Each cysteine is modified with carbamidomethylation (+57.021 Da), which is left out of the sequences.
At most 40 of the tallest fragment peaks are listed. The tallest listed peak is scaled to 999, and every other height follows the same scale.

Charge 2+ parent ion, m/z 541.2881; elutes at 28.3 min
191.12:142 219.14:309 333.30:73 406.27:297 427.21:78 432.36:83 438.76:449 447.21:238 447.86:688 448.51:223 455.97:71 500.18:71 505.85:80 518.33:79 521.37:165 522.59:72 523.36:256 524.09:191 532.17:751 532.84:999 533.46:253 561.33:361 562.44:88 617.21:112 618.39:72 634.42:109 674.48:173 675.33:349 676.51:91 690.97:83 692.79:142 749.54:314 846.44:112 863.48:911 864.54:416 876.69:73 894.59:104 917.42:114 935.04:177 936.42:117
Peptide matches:
1) FANGMLSTLK (99%)
Formula: C48H80N12O14S | Monoisotopic mass: 1080.5638 Da | Mass error: -2.0 ppm | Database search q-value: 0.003 | Residues whose order the peaks leave open: F1-A2, G4-M5, S7-K10
Peak labels:
- y4, 448.51
- y5, 561.33
- y7, 749.54
- y8, 863.48
- y8 2+, 432.36
- b2, 219.14
- b3, 333.30
- b5, 521.37
- b6, 634.42
- y6-H2O, 674.48
- y8-NH3, 846.44
- b6-NH3, 617.21
- a2, 191.12
- b9-H2O or y9-NH3, 917.42
- prec-H2O 2+, 532.17
- y5 13C, 562.44
- y8 13C, 864.54

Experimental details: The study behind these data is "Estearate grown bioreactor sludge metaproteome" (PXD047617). Digestion was done with trypsin. Note that fragmentation was by CID. The fragment scans are low resolution (about ±0.5 m/z).